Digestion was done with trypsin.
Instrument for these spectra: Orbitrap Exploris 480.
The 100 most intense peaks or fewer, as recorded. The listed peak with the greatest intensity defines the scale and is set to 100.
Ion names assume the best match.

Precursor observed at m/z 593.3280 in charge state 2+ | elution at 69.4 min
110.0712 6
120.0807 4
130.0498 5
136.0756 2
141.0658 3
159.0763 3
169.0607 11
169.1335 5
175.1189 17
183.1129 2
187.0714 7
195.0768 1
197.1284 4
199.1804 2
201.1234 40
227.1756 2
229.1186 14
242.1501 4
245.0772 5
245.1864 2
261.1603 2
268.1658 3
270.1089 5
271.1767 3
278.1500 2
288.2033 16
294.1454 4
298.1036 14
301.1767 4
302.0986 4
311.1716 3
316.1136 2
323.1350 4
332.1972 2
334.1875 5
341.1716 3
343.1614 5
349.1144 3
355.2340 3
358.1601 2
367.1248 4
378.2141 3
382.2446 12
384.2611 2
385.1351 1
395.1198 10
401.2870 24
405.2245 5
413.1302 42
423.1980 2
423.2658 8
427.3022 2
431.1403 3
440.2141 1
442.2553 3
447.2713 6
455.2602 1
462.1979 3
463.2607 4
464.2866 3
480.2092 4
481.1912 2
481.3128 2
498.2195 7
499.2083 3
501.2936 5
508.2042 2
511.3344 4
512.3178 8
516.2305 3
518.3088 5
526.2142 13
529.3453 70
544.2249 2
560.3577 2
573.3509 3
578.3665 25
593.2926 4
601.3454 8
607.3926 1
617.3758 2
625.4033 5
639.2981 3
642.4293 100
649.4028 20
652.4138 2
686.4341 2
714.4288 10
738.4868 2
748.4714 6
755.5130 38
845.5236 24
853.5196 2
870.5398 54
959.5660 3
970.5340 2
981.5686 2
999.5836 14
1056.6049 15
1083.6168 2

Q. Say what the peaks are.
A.
175.1189,y1 +R
288.2033,y2 +L
401.2870,y3 +I
529.3453,y4 +Q
642.4293,y5 +L
755.5130,y6 +L
870.5398,y7 +D
999.5836,y8 +E
1056.6049,y9 +G
187.0714,b2 +EG
316.1136,b3 +E
431.1403,b4 +D
544.2249,b5 +L
271.1767,y2-NH3
384.2611,y3-NH3
511.3344,y4-H2O
512.3178,y4-NH3
625.4033,y5-NH3
738.4868,y6-NH3
853.5196,y7-NH3
981.5686,y8-H2O
169.0607,b2-H2O
298.1036,b3-H2O
413.1302,b4-H2O
526.2142,b5-H2O
639.2981,b6-H2O
159.0763,a2
516.2305,a5
199.1804,LL-CO internal
201.1234,DL-CO internal
227.1756,LL internal
229.1186,DL internal
242.1501,LQ internal
245.0772,ED internal
302.0986,GED internal
355.2340,LLQ internal
358.1601,EDL internal

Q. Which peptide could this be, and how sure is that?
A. EGEDLLQILR - very strong, 99%

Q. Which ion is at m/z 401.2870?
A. The signal at m/z 401.2870 is annotated y3: the last 3 residues (ILR), charge 1+.

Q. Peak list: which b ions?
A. b2, b3, b4 and b5.